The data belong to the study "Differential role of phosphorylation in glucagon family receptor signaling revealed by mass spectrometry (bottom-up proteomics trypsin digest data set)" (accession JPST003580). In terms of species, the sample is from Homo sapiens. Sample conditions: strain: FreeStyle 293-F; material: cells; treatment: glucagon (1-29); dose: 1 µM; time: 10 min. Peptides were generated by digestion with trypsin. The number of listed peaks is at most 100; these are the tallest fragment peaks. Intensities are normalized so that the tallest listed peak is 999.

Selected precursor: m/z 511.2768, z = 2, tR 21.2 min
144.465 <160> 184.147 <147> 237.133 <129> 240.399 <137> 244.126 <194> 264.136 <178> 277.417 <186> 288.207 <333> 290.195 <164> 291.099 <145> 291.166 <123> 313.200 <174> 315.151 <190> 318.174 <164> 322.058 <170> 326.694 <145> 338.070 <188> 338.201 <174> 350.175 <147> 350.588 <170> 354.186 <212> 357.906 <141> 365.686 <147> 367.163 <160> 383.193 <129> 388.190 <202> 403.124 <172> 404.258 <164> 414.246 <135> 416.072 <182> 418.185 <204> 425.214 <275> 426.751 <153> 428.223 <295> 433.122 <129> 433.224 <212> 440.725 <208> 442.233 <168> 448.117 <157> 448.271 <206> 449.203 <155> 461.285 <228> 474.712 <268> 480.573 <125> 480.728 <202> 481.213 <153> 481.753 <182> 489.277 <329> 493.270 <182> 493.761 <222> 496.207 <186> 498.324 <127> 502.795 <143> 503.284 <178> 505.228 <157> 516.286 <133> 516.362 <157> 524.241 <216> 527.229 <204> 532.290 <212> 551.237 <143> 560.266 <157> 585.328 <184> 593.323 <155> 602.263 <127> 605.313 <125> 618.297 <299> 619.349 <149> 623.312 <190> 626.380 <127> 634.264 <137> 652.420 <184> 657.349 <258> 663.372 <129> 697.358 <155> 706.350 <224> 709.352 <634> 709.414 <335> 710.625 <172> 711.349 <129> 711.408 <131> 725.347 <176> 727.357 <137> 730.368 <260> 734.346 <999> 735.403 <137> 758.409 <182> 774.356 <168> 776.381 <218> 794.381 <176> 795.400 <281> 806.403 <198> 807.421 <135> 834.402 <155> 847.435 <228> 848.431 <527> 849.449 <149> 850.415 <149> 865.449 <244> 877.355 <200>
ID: [Carbamidomethyl]-VREYELR (moderate)
Neutral mass: 1020.539 Da
Peaks accounted for: 288.207 y2, 313.200 b2, 414.246 a3, 425.214 b3-NH3, 433.224 y6(2+), 442.233 b3, 605.313 b4, 706.350 a5, 709.352 y5, 734.346 b5, 847.435 b6, 848.431 y6-NH3, 865.449 y6